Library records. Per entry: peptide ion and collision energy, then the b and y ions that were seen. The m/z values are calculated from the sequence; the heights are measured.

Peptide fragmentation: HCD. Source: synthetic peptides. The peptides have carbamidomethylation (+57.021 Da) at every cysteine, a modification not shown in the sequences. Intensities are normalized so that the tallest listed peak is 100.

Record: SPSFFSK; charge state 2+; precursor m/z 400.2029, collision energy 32
peak 147.113 23.0 y(1)
peak 185.092 42.0 b(2)
peak 234.145 63.0 y(2)
peak 272.124 4.0 b(3)
peak 356.687 67.0 y(6)++
peak 381.213 50.0 y(3)
peak 419.193 2.0 b(4)
peak 528.282 28.0 y(4)
peak 566.261 2.0 b(5)
peak 615.314 100.0 y(5)
peak 712.366 13.0 y(6)

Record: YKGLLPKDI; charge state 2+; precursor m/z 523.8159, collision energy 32
peak 132.102 9.0 y(1)
peak 292.166 21.0 b(2)
peak 349.187 5.0 b(3)
peak 375.224 10.0 y(3)
peak 442.284 16.0 y(8)++
peak 458.269 9.0 b(8)++
peak 462.271 5.0 b(4)
peak 472.277 100.0 y(4)
peak 575.355 15.0 b(5)
peak 585.361 16.0 y(5)
peak 698.445 2.0 y(6)
peak 755.466 40.0 y(7)
peak 800.503 3.0 b(7)
peak 883.561 5.0 y(8)
peak 915.530 3.0 b(8)

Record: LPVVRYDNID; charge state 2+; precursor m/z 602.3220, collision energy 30
peak 134.045 12.0 y(1)
peak 211.144 36.0 b(2)
peak 247.129 21.0 y(2)
peak 310.213 13.0 b(3)
peak 361.172 3.0 y(3)
peak 409.281 3.0 b(4)
peak 422.240 5.0 b(7)++
peak 479.261 74.0 b(8)++
peak 535.803 11.0 b(9)++
peak 545.780 75.0 y(9)++
peak 565.382 8.0 b(5)
peak 795.363 17.0 y(6)
peak 843.472 14.0 b(7)
peak 894.432 39.0 y(7)
peak 957.515 100.0 b(8)
peak 993.500 56.0 y(8)
peak 1070.599 5.0 b(9)
peak 1090.553 42.0 y(9)

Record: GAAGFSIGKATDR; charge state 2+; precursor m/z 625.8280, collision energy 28
peak 129.066 10.0 b(2)
peak 175.119 30.0 y(1)
peak 200.103 9.0 b(3)
peak 257.124 19.0 b(4)
peak 290.146 4.0 y(2)
peak 380.719 4.0 y(7)++
peak 391.194 9.0 y(3)
peak 404.193 15.0 b(5)
peak 424.235 20.0 y(8)++
peak 462.231 24.0 y(4)
peak 491.225 10.0 b(6)
peak 497.769 22.0 y(9)++
peak 526.280 57.0 y(10)++
peak 561.799 82.0 y(11)++
peak 590.326 17.0 y(5)
peak 597.317 13.0 y(12)++
peak 604.309 7.0 b(7)
peak 647.347 100.0 y(6)
peak 760.431 37.0 y(7)
peak 789.425 1.0 b(9)
peak 847.463 90.0 y(8)
peak 860.462 4.0 b(10)
peak 994.532 18.0 y(9)
peak 1051.553 37.0 y(10)
peak 1076.537 14.0 b(12)
peak 1122.590 7.0 y(11)

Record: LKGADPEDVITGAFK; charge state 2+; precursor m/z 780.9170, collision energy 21
peak 147.113 5.0 y(1)
peak 242.186 32.0 b(2)
peak 294.181 7.0 y(2)
peak 299.208 2.0 b(3)
peak 370.245 8.0 b(4)
peak 422.240 3.0 y(4)
peak 485.272 100.0 b(5)
peak 523.287 7.0 y(5)
peak 634.330 1.0 b(13)++
peak 636.372 3.0 y(6)
peak 660.328 1.0 y(13)++
peak 707.864 2.0 b(14)++
peak 711.367 3.0 b(7)
peak 724.375 16.0 y(14)++
peak 735.440 9.0 y(7)
peak 826.394 9.0 b(8)
peak 850.467 3.0 y(8)
peak 925.463 2.0 b(9)
peak 1038.547 5.0 b(10)
peak 1076.562 82.0 y(10)
peak 1191.589 11.0 y(11)
peak 1262.626 2.0 y(12)
peak 1267.653 5.0 b(13)
peak 1319.648 40.0 y(13)
peak 1414.721 3.0 b(14)

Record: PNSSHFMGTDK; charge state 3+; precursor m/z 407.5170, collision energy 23
peak 147.113 16.0 y(1)
peak 212.103 13.0 b(2)
peak 262.117 25.0 b(5)++
peak 299.135 2.0 b(3)
peak 335.651 25.0 b(6)++
peak 349.663 9.0 y(6)++
peak 363.187 4.0 y(3)
peak 386.167 3.0 b(4)
peak 401.171 5.0 b(7)++
peak 418.192 12.0 y(7)++
peak 420.209 33.0 y(4)
peak 429.682 3.0 b(8)++
peak 461.708 8.0 y(8)++
peak 480.206 1.0 b(9)++
peak 505.224 51.0 y(9)++
peak 523.226 30.0 b(5)
peak 537.719 26.0 b(10)++
peak 551.249 42.0 y(5)
peak 562.245 100.0 y(10)++
peak 670.294 6.0 b(6)
peak 698.318 29.0 y(6)
peak 801.335 1.0 b(7)
peak 835.377 4.0 y(7)
peak 922.409 3.0 y(8)

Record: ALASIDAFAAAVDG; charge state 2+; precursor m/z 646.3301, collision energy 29
peak 185.128 60.0 b(2)
peak 191.066 100.0 y(2)
peak 256.166 25.0 b(3)
peak 290.135 18.0 y(3)
peak 343.198 26.0 b(4)
peak 432.209 14.0 y(5)
peak 642.346 14.0 b(7)
peak 789.414 14.0 b(8)
peak 860.451 33.0 b(9)
peak 931.488 43.0 b(10)
peak 1002.525 22.0 b(11)

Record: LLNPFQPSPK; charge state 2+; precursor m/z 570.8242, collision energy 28
peak 227.175 39.0 b(2)
peak 244.166 5.0 y(2)
peak 331.198 1.0 y(3)
peak 341.218 19.0 b(3)
peak 400.719 23.0 y(7)++
peak 428.250 28.0 y(4)
peak 457.740 27.0 y(8)++
peak 556.309 6.0 y(5)
peak 703.377 9.0 y(6)
peak 713.398 2.0 b(6)
peak 800.430 100.0 y(7)
peak 914.473 66.0 y(8)
peak 1027.557 5.0 y(9)

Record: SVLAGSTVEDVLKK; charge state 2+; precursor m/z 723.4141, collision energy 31
peak 147.113 21.0 y(1)
peak 187.108 88.0 b(2)
peak 275.208 11.0 y(2)
peak 300.192 79.0 b(3)
peak 371.229 19.0 b(4)
peak 388.292 13.0 y(3)
peak 428.250 4.0 b(5)
peak 487.360 14.0 y(4)
peak 509.793 5.0 y(9)++
peak 515.282 2.0 b(6)
peak 538.303 19.0 y(10)++
peak 573.822 44.0 y(11)++
peak 602.387 8.0 y(5)
peak 630.364 92.0 y(12)++
peak 731.430 23.0 y(6)
peak 830.498 20.0 y(7)
peak 931.546 23.0 y(8)
peak 959.468 5.0 b(10)
peak 1018.578 25.0 y(9)
peak 1075.599 100.0 y(10)
peak 1146.636 81.0 y(11)
peak 1259.721 34.0 y(12)

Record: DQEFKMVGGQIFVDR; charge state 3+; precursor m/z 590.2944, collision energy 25
peak 175.119 8.0 y(1)
peak 244.093 33.0 b(2)
peak 268.645 8.0 y(4)++
peak 290.146 7.0 y(2)
peak 325.187 8.0 y(5)++
peak 373.135 10.0 b(3)
peak 389.214 26.0 y(3)
peak 496.729 4.0 b(9)++
peak 520.204 4.0 b(4)
peak 536.283 100.0 y(4)
peak 560.758 11.0 b(10)++
peak 617.300 3.0 b(11)++
peak 625.340 8.0 y(11)++
peak 648.299 3.0 b(5)
peak 649.367 42.0 y(5)
peak 698.874 15.0 y(12)++
peak 763.395 30.0 y(13)++
peak 777.425 5.0 y(6)
peak 779.339 10.0 b(6)
peak 834.447 4.0 y(7)
peak 878.408 12.0 b(7)
peak 891.468 17.0 y(8)
peak 935.429 3.0 b(8)
peak 990.537 4.0 y(9)
peak 992.451 4.0 b(9)
peak 1120.509 17.0 b(10)
peak 1233.593 2.0 b(11)